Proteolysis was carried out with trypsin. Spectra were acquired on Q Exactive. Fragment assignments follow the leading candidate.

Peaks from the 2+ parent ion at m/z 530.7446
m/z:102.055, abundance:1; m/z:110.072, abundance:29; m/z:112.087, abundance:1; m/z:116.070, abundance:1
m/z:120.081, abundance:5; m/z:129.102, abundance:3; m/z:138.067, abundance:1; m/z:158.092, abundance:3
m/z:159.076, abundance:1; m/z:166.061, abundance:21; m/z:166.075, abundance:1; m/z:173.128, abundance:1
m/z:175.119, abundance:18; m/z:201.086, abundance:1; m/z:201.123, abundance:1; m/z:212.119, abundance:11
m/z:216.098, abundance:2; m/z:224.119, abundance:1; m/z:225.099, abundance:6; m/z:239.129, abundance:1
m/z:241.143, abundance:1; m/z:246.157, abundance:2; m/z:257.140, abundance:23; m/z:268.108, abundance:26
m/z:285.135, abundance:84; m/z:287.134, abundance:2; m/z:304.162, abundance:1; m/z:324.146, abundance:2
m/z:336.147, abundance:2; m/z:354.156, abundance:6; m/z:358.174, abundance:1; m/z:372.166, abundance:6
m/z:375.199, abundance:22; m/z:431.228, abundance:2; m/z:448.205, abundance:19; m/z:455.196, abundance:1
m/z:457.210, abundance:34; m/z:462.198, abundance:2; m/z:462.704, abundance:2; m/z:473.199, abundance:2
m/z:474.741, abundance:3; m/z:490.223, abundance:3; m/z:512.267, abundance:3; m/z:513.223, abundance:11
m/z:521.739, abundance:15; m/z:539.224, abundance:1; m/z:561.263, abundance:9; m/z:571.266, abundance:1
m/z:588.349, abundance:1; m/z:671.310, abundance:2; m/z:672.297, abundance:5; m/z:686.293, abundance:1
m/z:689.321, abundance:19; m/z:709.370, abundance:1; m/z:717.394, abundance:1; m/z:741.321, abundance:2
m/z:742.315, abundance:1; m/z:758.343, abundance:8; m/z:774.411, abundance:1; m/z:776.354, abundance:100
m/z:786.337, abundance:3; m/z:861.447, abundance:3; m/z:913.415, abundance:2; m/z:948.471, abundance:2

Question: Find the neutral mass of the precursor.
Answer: That works out to 1059.475 Da: (m/z − 1.00728) × 2.

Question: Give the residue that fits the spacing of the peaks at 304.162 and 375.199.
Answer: The spacing comes out at 71.037. That corresponds to alanine (A), residue mass 71.037.

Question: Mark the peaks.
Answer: y1 +R at 175.119; y2 +E at 304.162; y3 +A at 375.199; y4 +D at 490.223; y5 +A at 561.263; y6 +Q at 689.321; y7 +S at 776.354; y8 +H at 913.415; y8^2+ at 457.210; b2 +FH at 285.135; b3 +S at 372.166; b5 +QA at 571.266; b6 +D at 686.293; y1-NH3 at 158.092; y2-NH3 at 287.134; y3-NH3 at 358.174; y4-NH3 at 473.199; y6-H2O at 671.310; y6-NH3 at 672.297; y7-H2O at 758.343; y8-H2O^2+ at 448.205; b3-H2O at 354.156; a2 at 257.140; prec-H2O^2+ at 521.739; int AE at 201.086; int SQ at 216.098; int HS at 225.099; Imm-E at 102.055; Imm-H at 110.072; Imm-R-NH3 at 112.087; Imm-F at 120.081

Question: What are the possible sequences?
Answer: FHSQADAER (prob. 0.99)

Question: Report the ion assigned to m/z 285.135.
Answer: The ion at m/z 285.135 is b2, corresponding to the first 2 residues (FH), charge 1+.

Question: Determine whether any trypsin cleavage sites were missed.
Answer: Missed cleavages: none.